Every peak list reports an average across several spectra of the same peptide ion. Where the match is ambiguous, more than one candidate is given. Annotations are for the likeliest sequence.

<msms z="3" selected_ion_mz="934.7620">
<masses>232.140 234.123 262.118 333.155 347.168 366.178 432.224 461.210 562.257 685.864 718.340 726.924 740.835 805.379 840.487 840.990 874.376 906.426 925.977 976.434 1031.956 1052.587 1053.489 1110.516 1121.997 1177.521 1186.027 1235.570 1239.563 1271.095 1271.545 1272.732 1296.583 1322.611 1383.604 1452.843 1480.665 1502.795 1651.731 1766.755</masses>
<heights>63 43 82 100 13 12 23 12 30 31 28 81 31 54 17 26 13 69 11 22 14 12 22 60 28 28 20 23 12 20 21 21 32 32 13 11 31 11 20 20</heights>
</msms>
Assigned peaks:
232.140	y2 +GR
347.168	y3 +N[Deamidated]
461.210	y4 +N
562.257	y5 +T
718.340	y7 +GV
805.379	y8 +S
906.426	y9 +T
1053.489	y10 +F
1110.516	y11 +G
1239.563	y12 +E
1296.583	y13 +G
1383.604	y14 +S
1480.665	y15 +P
740.835	y15^2
1651.731	y17 +GN
1766.755	y18 +N[Deamidated]
976.434	y20^2 +GK
1121.997	y22^2 +YQ
1186.027	y23^2 +Q
1235.570	y24^2 +V
262.118	b2 +NF
333.155	b3 +A
432.224	b4 +V
1322.611	b12
1031.956	y21-17^2
1177.521	y23-17^2
234.123	a2
ID: NFAVQYQGKN[Deamidated]GNPSGEGFTSGVTNN[Deamidated]GR
Confidence: high
Alternatives: NFAVQYQGKNGN[Deamidated]PSGEGFTSGVTNN[Deamidated]GR (very low)
Positional isomers that this scan does not fully resolve.
PTMs: deamidation on N10 and deamidation on N25
Chemical formula: C118H176N36O44
Monoisotopic mass: 2801.2641 Da
Share of listed intensity explained: 76%
Backbone bonds with an ion: 20 of 26
Source protein: Outer membrane porin C (ompC, P06996)
Position in protein: 165-191
Residues the ladder does not order: N1-F2, Y6-Q7, G8-K9, G11-N12, G21-V22, G26-R27

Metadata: organism=Escherichia coli. For these spectra the fragmentation method was HCD.